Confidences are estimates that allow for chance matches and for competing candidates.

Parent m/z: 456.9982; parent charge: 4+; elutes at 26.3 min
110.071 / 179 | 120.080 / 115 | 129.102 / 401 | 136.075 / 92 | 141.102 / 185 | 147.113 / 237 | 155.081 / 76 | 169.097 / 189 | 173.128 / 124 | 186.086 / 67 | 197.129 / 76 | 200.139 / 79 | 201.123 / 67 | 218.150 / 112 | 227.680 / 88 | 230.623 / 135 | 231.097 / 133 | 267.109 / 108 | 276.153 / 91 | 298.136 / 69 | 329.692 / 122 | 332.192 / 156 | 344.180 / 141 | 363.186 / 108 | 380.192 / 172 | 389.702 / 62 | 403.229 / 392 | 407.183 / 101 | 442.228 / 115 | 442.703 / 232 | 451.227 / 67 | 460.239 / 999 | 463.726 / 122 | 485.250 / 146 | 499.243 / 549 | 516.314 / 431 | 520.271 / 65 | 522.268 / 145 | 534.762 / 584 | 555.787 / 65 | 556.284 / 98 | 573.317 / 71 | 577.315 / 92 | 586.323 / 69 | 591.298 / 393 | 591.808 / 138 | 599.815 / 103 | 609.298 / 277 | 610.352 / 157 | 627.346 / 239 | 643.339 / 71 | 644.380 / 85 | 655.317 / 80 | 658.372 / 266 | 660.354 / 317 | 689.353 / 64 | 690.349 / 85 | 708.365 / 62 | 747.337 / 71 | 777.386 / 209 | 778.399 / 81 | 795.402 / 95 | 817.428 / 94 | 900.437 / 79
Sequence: APAEGPSHHLALQLANAK
Assignment confidence: 0.99
Calculated monoisotopic mass: 1823.9642 Da; Mass error: -0.3 ppm; Explained intensity: 43%; Backbone bonds with an ion: 11 of 17; Species: Homo sapiens; Precursor neutral mass: 1823.964 Da; Order taken from the database: A1-P2, A3-H8
Fragment matches:
110.071 / 179 <Imm-H> | 120.080 / 115 <none> | 129.102 / 401 <y1-H2O> | 136.075 / 92 <none> | 141.102 / 185 <a2> | 147.113 / 237 <y1> | 155.081 / 76 <none> | 169.097 / 189 <b2> | 173.128 / 124 <none> | 186.086 / 67 <none> | 197.129 / 76 <none> | 200.139 / 79 <y2-H2O> | 201.123 / 67 <y2-NH3> | 218.150 / 112 <y2> | 227.680 / 88 <none> | 230.623 / 135 <none> | 231.097 / 133 <none> | 267.109 / 108 <none> | 276.153 / 91 <none> | 298.136 / 69 <none> | 329.692 / 122 <none> | 332.192 / 156 <y3> | 344.180 / 141 <none> | 363.186 / 108 <none> | 380.192 / 172 <none> | 389.702 / 62 <none> | 403.229 / 392 <y4> | 407.183 / 101 <none> | 442.228 / 115 <none> | 442.703 / 232 <b9 2+> | 451.227 / 67 <none> | 460.239 / 999 <none> | 463.726 / 122 <none> | 485.250 / 146 <none> | 499.243 / 549 <b10 2+> | 516.314 / 431 <y5> | 520.271 / 65 <none> | 522.268 / 145 <none> | 534.762 / 584 <b11 2+> | 555.787 / 65 <none> | 556.284 / 98 <none> | 573.317 / 71 <none> | 577.315 / 92 <none> | 586.323 / 69 <none> | 591.298 / 393 <b12 2+> | 591.808 / 138 <none> | 599.815 / 103 <none> | 609.298 / 277 <none> | 610.352 / 157 <none> | 627.346 / 239 <y6-NH3> | 643.339 / 71 <none> | 644.380 / 85 <none> | 655.317 / 80 <none> | 658.372 / 266 <none> | 660.354 / 317 <none> | 689.353 / 64 <none> | 690.349 / 85 <none> | 708.365 / 62 <none> | 747.337 / 71 <b8> | 777.386 / 209 <none> | 778.399 / 81 <none> | 795.402 / 95 <b16-H2O 2+> | 817.428 / 94 <none> | 900.437 / 79 <none>

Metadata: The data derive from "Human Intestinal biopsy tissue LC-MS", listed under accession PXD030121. The sample material stems from Homo sapiens. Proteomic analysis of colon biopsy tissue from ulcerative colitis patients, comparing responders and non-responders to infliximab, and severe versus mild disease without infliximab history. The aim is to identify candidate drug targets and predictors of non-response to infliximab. Digestion protease: trypsin. MS/MS on Orbitrap Exploris 480, fragmentation by HCD.